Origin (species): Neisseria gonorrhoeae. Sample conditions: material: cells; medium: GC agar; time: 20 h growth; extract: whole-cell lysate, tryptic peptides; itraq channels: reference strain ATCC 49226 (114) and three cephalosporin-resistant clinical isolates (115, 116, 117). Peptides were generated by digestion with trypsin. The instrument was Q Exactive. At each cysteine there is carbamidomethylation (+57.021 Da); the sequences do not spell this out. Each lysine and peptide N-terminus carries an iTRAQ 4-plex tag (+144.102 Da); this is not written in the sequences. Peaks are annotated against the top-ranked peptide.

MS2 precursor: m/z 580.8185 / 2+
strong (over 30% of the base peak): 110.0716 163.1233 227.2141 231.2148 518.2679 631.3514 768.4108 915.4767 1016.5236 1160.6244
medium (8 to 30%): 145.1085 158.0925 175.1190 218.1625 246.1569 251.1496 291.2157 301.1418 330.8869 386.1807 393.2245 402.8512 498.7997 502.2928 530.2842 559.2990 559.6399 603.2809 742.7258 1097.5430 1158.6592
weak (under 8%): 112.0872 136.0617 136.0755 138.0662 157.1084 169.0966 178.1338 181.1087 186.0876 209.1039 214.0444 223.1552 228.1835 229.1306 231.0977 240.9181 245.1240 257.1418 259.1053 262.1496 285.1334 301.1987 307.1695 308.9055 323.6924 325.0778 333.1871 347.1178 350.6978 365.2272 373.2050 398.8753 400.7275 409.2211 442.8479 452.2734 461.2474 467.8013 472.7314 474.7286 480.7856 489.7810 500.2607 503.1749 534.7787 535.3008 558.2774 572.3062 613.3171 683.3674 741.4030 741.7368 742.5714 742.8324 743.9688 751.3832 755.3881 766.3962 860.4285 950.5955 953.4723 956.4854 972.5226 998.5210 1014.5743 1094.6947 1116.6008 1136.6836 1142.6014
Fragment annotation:
ion	m/z
immonium H	110.0716
immonium R-NH3	112.0872
cleaved tag	145.1085
y1-H2O	157.1084
y1-NH3	158.0925
y1	175.1190
int GGA	186.0876
a1	218.1625
y2-NH3	245.1240
b1	246.1569
y2	262.1496
y3	333.1871
b5++	350.6978
a2	365.2272
b2	393.2245
y5	461.2474
y6-H2O	500.2607
a3	502.2928
y6	518.2679
b3	530.2842
precursor-NH3++	572.3062
y7	631.3514
y8-NH3	751.3832
y8	768.4108
y9	915.4767
precursor	1160.6244
Candidates, best first:
1) TFHIGGAASR [high]
Modified residues: only the fixed ones | Theoretical neutral mass: 1159.6220 Da | Intensity explained: 45% | Bonds covered: 8 of 9 | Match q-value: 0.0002 | Protein match: DNA-directed RNA polymerase subunit beta' (rpoC, Q5F5R6) | Protein positions: 936-945 | Neutral mass: 1159.622 Da | Order taken from the database: G6-A7